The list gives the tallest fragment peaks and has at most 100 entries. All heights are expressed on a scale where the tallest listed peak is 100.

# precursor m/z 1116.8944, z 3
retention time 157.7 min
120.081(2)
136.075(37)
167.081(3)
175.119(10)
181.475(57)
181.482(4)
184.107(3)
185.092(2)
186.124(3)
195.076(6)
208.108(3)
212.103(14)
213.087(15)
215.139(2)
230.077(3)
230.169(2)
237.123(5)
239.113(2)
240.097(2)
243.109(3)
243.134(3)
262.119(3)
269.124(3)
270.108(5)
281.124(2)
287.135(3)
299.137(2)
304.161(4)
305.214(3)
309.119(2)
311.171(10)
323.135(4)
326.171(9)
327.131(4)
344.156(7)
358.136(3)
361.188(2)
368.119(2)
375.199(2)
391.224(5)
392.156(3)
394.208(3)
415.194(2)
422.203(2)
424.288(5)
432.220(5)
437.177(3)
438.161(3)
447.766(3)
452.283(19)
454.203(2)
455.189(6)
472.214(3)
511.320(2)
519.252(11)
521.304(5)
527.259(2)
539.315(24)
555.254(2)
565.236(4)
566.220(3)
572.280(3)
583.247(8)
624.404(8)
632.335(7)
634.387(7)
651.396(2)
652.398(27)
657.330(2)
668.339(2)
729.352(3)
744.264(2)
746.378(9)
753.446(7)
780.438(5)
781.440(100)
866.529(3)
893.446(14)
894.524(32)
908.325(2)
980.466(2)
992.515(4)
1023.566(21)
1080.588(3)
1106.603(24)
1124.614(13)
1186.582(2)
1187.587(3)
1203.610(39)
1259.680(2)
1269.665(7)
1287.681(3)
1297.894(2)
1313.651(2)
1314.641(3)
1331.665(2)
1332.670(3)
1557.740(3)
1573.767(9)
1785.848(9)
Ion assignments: 120.081 immonium F, 136.075 immonium Y, 175.119 y1, 184.107 int. PN-CO, 185.092 int. PD-CO, 212.103 int. PN, 213.087 int. PD, 215.139 int. IE-CO, 230.077 int. DGG, 243.109 int. GGQ, 243.134 int. IE, 262.119 int. FN, 270.108 int. PDG, 287.135 y2-NH3, 299.137 int. YY-CO, 304.161 y2, 305.214 intact tag, 311.171 int. PNV, 326.171 int. LPD, 327.131 int. YY, 358.136 int. DGGQ, 361.188 int. NVF, 375.199 y3, 415.194 y4-NH3, 424.288 a1, 432.220 y4, 452.283 b1, 455.189 int. PDGGQ, 511.320 a2, 519.252 y5, 521.304 b2-H2O, 539.315 b2, 572.280 int. PNVFN, 583.247 int. PDGGQQ, 624.404 a3, 632.335 y6, 634.387 b3-H2O, 652.398 b3, 657.330 y12-H2O++, 729.352 y7-NH3, 746.378 y7, 753.446 a4, 781.440 b4, 866.529 a5, 893.446 y8, 894.524 b5, 992.515 y9, 1023.566 b6, 1106.603 b7-H2O, 1124.614 b7, 1186.582 y11-NH3, 1187.587 y11-NH3 M+1, 1203.610 y11, 1259.680 a8, 1269.665 b8-H2O, 1287.681 b8, 1313.651 y12-H2O, 1314.641 y12-NH3, 1331.665 y12, 1332.670 y12 M+1, 1573.767 y15, 1785.848 y17
Sequences that fit:
1) (tmtpro)-FSIEIETYYLPDGGQQPNVFNLSGAER - very high, 99%
Modifications: a TMTpro tag on the N-terminus
Bond coverage: 21 of 26
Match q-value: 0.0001
Observed mass: 3347.661 Da

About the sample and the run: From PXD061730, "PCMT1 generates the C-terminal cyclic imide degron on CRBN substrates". Organisms in this study: Homo sapiens and Mus musculus. Sample details: run type: fraction series; material: hippocampus; tmt channels: wild type and Crbn knockout mice (4 each); fraction: 14. Protease used: trypsin. Fragment spectra were generated by HCD and measured on Orbitrap Eclipse.